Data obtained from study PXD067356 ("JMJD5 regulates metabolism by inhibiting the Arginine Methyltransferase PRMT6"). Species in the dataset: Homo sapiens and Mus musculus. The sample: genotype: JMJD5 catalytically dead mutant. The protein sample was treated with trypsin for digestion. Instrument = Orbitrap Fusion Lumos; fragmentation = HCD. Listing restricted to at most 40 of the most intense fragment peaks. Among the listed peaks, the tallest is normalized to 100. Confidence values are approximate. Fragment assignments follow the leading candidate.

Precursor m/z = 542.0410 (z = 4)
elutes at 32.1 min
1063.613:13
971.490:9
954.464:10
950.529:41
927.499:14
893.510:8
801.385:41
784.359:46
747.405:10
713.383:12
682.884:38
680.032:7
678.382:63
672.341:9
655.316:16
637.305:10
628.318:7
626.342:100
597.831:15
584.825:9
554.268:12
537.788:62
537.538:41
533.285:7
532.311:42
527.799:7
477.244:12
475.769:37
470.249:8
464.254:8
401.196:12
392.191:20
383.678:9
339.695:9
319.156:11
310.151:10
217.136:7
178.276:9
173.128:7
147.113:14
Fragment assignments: {"147.113": "y1", "678.382": "y6", "339.695": "y6++", "893.510": "y8", "950.529": "y9", "475.769": "y9++", "1063.613": "y10", "532.311": "y10++", "597.831": "y11++", "626.342": "y12++", "682.884": "y13++", "747.405": "y14++", "470.249": "b4", "672.341": "b6", "801.385": "b7", "401.196": "b7++", "971.490": "b9", "554.268": "b5-NH3", "655.316": "b6-NH3", "784.359": "b7-NH3", "392.191": "b7-H2O++", "954.464": "b9-NH3", "477.244": "b9-H2O++", "537.538": "p-H2O++++", "537.788": "p-NH3++++"}
Matches:
1) QQRGTTEIGMIGSKPFSTVK - high, 99%
Modifications: none
Formula: C93H157N27O30S
Precursor mass error: +1.8 ppm
Matched intensity: 84%
Species: Homo sapiens
Precursor neutral mass: 2164.135 Da
Order taken from the database: Q1-G4, S13-K14, P15-V19